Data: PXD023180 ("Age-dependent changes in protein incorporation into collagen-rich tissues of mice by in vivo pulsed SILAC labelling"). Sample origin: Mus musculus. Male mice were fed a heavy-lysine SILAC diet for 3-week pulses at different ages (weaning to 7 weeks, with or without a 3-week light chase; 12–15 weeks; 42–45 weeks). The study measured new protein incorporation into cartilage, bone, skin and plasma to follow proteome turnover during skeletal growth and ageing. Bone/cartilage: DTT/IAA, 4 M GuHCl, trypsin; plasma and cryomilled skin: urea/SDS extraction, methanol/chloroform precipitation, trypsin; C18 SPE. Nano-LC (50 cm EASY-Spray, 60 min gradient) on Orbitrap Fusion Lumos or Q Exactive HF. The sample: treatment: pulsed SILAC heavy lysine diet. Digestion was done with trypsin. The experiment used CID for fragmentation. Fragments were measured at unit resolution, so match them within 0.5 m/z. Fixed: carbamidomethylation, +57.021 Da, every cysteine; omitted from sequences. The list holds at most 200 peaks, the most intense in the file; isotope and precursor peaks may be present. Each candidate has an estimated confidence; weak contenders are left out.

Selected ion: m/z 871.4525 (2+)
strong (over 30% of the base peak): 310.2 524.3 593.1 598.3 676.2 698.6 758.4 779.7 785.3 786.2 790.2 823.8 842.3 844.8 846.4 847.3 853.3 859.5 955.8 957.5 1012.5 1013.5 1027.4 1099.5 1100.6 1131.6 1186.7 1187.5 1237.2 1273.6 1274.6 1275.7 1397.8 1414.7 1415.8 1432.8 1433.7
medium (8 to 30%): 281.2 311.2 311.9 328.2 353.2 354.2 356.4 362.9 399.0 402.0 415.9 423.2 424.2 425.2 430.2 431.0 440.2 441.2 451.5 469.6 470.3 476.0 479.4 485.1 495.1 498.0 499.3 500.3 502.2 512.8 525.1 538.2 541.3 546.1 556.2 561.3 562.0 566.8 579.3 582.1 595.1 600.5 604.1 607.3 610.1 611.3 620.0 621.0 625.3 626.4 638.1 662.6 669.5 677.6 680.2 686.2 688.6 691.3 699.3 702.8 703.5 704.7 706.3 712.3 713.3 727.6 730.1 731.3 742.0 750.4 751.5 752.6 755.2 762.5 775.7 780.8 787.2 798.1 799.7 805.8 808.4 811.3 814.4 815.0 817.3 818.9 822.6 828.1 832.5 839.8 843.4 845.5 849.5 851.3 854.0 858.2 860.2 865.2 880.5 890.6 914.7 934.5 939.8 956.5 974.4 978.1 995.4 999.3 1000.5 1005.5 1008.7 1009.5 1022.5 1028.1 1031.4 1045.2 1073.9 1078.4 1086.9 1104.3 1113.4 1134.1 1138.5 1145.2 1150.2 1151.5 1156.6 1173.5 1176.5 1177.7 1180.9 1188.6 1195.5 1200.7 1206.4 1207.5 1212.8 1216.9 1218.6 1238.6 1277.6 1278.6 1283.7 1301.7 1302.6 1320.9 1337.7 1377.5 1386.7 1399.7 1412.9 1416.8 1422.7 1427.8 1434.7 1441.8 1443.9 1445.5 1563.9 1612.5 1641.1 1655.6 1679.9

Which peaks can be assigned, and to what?
mz,ion
310.2,y2
423.2,y3
524.3,y4
785.3,y7
955.8,y9
1012.5,y10
1099.5,y11
1186.7,y12
1273.6,y13
1386.7,y14
779.7,y17²⁺
356.4,b5
556.2,b7
957.5,b12
1131.6,b14
1218.6,b15
1432.8,b17
281.2,b4-H2O
538.2,b7-H2O
625.3,b8-H2O
712.3,b9-H2O
1414.7,b17-H2O
328.2,a5
525.1,y4 13C
786.2,y7 13C
1013.5,y10 13C
1187.5,y12 13C
1415.8,b17-H2O 13C
1433.7,b17 13C

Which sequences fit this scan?
AIGGGLSSSGGLSSSTIKY
Estimated probability: 0.99